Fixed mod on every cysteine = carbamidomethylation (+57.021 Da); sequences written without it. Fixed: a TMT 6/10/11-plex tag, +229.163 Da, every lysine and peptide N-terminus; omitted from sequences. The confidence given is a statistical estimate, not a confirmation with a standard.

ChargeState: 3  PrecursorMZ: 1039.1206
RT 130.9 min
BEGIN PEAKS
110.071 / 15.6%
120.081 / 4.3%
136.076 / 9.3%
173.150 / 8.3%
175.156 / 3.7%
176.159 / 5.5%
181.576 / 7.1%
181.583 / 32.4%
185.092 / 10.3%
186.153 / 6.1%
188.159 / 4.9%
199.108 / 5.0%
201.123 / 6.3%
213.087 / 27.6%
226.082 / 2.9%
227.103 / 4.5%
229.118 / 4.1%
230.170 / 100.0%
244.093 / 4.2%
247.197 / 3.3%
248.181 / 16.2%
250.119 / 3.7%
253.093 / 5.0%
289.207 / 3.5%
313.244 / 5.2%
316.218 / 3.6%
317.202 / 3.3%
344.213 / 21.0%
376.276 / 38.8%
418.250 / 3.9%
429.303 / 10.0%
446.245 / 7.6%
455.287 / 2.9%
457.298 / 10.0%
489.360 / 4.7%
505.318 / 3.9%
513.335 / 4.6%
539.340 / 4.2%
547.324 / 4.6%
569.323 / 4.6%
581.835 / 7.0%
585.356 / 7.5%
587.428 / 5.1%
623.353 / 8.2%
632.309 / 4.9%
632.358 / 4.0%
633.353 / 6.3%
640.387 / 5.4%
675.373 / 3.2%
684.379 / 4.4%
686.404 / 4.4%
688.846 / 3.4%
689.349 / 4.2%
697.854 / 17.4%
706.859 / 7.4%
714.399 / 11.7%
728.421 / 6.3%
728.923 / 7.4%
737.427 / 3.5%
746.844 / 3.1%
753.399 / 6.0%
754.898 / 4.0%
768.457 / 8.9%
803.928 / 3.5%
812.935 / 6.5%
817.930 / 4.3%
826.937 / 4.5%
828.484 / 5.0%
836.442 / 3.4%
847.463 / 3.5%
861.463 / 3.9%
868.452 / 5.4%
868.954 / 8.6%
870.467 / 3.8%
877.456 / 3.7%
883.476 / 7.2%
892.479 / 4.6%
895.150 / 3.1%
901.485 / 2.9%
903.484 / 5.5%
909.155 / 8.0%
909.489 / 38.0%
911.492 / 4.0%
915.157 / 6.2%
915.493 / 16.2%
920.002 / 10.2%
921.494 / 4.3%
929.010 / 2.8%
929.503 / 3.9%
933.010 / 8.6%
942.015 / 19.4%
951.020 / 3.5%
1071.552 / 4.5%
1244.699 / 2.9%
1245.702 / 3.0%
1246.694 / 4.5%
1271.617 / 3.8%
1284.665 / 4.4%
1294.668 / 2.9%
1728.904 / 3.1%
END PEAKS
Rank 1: NIQEIDEES[Phospho]PLT[Phospho]S[Phospho]NS[Phospho]LRTYK, probability 65%
Neutral mass: 3114.340 Da
Peak annotations: 376.276 y1; 539.340 y2; 640.387 y3; 455.287 y5 2+; 344.213 b1; 457.298 b2; 585.356 b3; 714.399 b4; 1071.552 b7; 316.218 a1; 429.303 a2; 686.404 a4; 136.076 immonium Y; 230.170 cleaved tag

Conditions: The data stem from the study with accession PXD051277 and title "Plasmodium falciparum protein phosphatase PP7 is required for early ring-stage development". Sample from Plasmodium falciparum 3D7. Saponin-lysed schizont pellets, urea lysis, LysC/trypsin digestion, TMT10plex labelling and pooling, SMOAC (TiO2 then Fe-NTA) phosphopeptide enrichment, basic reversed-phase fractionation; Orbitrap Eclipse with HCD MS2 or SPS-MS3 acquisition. Sample details: strain: 3D7 DiCre PP7-HA:loxP; material: schizonts (saponin-lysed parasite pellet); medium: RPMI 1640 with Albumax II in human erythrocytes; extract: SMOAC phosphopeptide enrichment, basic reversed-phase fractionation; tmt channels: vehicle (DMSO) vs rapamycin-induced PP7 disruption, 5 each; fraction: fraction 4. Proteins were proteolysed with trypsin. These are HCD spectra acquired on Orbitrap Eclipse.